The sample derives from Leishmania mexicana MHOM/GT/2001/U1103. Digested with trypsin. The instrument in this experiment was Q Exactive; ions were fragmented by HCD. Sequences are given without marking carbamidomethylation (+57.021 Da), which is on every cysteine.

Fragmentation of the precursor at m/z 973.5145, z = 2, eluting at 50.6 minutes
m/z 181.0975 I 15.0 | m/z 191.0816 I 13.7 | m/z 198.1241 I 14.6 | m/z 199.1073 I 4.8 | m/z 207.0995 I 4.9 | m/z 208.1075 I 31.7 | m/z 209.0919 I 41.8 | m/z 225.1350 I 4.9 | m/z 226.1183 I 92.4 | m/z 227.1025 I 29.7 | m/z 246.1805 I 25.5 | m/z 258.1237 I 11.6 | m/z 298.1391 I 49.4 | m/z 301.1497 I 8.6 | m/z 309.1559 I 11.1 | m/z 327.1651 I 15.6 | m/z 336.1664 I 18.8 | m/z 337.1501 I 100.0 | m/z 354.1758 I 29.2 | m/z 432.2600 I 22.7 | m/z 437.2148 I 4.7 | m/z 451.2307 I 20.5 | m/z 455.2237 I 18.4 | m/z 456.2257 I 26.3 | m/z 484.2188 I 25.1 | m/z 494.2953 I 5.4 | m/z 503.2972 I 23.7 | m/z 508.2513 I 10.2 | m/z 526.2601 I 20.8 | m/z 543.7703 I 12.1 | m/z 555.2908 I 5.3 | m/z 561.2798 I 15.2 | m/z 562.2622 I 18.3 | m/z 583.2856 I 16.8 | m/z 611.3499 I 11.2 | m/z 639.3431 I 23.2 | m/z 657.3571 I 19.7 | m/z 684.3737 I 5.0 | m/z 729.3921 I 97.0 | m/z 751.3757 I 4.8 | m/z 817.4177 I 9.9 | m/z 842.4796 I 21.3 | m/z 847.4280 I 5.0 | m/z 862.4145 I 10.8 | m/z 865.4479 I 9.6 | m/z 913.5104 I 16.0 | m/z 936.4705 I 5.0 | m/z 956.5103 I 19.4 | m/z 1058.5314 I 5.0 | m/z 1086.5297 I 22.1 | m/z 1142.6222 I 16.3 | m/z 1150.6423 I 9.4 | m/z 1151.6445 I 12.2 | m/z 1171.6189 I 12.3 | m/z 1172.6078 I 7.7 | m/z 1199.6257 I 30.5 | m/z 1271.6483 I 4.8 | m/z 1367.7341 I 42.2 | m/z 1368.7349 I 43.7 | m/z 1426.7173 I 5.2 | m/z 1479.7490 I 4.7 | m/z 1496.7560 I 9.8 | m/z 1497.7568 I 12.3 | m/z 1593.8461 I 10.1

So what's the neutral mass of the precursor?
Subtract 1.00728 from the m/z and multiply the result by 2: 1945.014 Da.

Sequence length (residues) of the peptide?
The peptide has 17 residues.

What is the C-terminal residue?
K (lysine).

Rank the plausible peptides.
QPQPQPQTQALPEAWVK
Match confidence: confident

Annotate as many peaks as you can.
337.1501  b3-NH3
729.3921  y6
226.1183  b2
298.1391  internal-PEA
1368.7349  y12 13C
1367.7341  y12
209.0919  b2-NH3
208.1075  b2-H2O
1199.6257  b11-H2O
227.1025  internal-PE
354.1758  b3
246.1805  y2
484.2188  internal-PEAW
503.2972  y4
639.3431  internal-PQTQAL
432.2600  y3
1086.5297  b10-H2O
842.4796  y7
526.2601  internal-PQTQA
451.2307  b4
336.1664  b3-H2O
455.2237  internal-QPQT
562.2622  b5-NH3
583.2856  internal-PEAWV
1142.6222  y10
913.5104  y8
327.1651  internal-PQT
561.2798  b5-H2O
198.1241  a2
1497.7568  b14-NH3
258.1237  internal-AW
309.1559  internal-PQT-H2O
1496.7560  b14-H2O
301.1497  internal-TQA
1426.7173  b13-NH3
684.3737  y12++
199.1073  internal-PE-CO

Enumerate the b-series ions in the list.
b2, b3 and b4.

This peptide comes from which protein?
Uncharacterized protein (LMXM_29_1900, E9B0W1), residues 396 to 412.

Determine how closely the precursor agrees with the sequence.
With a calculated m/z of 973.5102, the error comes to +4.5 ppm.

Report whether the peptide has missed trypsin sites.
No missed sites.